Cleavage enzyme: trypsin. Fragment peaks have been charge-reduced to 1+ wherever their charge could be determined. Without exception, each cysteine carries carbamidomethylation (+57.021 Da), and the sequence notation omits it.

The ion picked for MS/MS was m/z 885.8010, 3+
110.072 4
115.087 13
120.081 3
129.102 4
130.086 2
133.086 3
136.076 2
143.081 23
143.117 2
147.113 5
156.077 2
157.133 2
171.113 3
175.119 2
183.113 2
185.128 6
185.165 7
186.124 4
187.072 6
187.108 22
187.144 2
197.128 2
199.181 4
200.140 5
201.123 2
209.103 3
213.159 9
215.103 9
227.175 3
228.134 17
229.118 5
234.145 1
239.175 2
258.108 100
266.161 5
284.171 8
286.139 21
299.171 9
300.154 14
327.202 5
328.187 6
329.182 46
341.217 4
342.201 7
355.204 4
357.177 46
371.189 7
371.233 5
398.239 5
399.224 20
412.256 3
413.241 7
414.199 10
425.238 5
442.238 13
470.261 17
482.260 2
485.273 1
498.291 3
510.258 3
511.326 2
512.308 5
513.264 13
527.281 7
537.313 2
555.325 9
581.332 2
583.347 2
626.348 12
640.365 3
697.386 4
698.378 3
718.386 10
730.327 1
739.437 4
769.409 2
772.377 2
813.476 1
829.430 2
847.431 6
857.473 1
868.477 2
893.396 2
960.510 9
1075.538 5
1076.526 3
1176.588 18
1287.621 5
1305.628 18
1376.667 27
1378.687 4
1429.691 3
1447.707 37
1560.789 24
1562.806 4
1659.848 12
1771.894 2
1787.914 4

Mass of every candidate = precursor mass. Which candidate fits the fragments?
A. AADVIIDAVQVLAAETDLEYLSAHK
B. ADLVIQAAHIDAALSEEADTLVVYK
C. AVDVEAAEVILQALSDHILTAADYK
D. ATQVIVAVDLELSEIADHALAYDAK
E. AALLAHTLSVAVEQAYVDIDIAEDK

Best fit: A
The counts of b and y ions that match are 24 for A, 6 for B, 3 for C, 1 for D and 2 for E.

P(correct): 99%
Matched peaks: imm H = 110.072 | a2 = 115.087 | y1-H2O = 129.102 | y1-NH3 = 130.086 | imm Y = 136.076 | b2 = 143.081 | internal AV-CO = 143.117 | y1 = 147.113 | internal LA-CO = 157.133 | internal AV = 171.113 | internal LS-H2O = 183.113 | internal LA = 185.128 | internal VI-CO = 185.165 | internal AD = 187.072 | internal DV-CO = 187.108 | internal II-CO = 199.181 | internal VQ-CO = 200.140 | internal LS = 201.123 | internal AH = 209.103 | internal VI = 213.159 | internal DV = 215.103 | internal II = 227.175 | internal VQ = 228.134 | internal ID = 229.118 | b3 = 258.108 | y2-H2O = 266.161 | y2 = 284.171 | internal ADV = 286.139 | internal AVQ = 299.171 | internal IDA = 300.154 | internal VQV = 327.202 | internal DVI = 328.187 | a4 = 329.182 | internal QVL = 341.217 | internal IID = 342.201 | y3 = 355.204 | b4 = 357.177 | internal AVQV = 398.239 | internal ADVI = 399.224 | internal QVLA = 412.256 | internal IIDA = 413.241 | internal DAVQ = 414.199 | y4 = 442.238 | b5 = 470.261 | y5-H2O = 537.313 | y5 = 555.325 | b6 = 583.347 | b7 = 698.378 | y6 = 718.386 | b8 = 769.409 | y7 = 847.431 | b9 = 868.477 | y8 = 960.510 | y9 = 1075.538 | y10 = 1176.588 | y11-H2O = 1287.621 | y11 = 1305.628 | y12 = 1376.667 | y13-H2O = 1429.691 | y13 = 1447.707 | y14 = 1560.789 | y15 = 1659.848 | y16 = 1787.914